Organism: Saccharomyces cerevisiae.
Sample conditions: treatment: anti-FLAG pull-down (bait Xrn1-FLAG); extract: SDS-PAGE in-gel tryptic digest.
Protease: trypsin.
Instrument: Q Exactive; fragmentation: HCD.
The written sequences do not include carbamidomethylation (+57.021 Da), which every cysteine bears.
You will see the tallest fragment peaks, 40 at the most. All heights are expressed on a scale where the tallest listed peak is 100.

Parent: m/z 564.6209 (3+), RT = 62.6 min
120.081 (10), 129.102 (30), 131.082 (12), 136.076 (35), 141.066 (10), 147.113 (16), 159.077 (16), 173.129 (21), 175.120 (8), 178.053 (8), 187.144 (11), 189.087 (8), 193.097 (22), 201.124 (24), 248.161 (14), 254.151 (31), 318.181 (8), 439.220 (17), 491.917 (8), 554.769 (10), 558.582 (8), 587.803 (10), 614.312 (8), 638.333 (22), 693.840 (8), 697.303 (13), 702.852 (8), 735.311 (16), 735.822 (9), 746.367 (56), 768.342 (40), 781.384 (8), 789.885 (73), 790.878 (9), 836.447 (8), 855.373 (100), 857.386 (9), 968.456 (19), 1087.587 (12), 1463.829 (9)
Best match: ISSETSGGEAKDEIIR, 0.90
Mods: none; Precursor error: +2.1 ppm; Share of listed intensity explained: 33%; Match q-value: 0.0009; Taxon: Saccharomyces cerevisiae; Measured neutral mass: 1690.841 Da
Fragment matches:
120.081 10 n/a
129.102 30 n/a
131.082 12 n/a
136.076 35 n/a
141.066 10 n/a
147.113 16 n/a
159.077 16 n/a
173.129 21 a2
175.120 8 y1
178.053 8 n/a
187.144 11 n/a
189.087 8 n/a
193.097 22 n/a
201.124 24 b2
248.161 14 n/a
254.151 31 n/a
318.181 8 n/a
439.220 17 n/a
491.917 8 n/a
554.769 10 n/a
558.582 8 n/a
587.803 10 y11++
614.312 8 n/a
638.333 22 y12++
693.840 8 y13-H2O++
697.303 13 n/a
702.852 8 y13++
735.311 16 n/a
735.822 9 n/a
746.367 56 y14++
768.342 40 n/a
781.384 8 y15-NH3++
789.885 73 y15++
790.878 9 n/a
836.447 8 n/a
855.373 100 n/a
857.386 9 n/a
968.456 19 n/a
1087.587 12 y10
1463.829 9 n/a